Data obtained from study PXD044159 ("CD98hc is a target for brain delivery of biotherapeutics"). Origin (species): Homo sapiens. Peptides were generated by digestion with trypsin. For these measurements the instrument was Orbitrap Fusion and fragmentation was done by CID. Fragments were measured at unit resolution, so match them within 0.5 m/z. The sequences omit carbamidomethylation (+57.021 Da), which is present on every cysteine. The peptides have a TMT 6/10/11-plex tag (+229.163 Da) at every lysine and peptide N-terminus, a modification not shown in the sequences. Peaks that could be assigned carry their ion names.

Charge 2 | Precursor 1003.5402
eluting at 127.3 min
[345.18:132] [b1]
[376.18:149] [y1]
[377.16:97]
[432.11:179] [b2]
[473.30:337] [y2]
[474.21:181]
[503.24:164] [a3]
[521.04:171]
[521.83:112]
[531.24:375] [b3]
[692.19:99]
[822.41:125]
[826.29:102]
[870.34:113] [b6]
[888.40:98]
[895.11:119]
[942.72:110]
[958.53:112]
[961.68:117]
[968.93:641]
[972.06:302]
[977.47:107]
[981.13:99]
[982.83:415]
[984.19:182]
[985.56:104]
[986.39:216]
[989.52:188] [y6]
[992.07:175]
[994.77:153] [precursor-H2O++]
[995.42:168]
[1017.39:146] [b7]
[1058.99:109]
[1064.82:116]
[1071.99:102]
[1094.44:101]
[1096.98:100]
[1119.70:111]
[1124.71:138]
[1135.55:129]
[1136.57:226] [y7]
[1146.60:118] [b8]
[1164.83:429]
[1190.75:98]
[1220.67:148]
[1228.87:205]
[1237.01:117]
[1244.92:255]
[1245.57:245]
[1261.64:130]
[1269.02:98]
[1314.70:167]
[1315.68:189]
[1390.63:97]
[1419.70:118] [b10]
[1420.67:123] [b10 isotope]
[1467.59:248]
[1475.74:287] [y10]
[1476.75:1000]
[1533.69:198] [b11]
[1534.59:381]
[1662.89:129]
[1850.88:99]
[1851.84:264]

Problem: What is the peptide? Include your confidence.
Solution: {"DSVPLEFECINPK": "99%"}

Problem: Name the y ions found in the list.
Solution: y1, y2, y6, y7 and y10.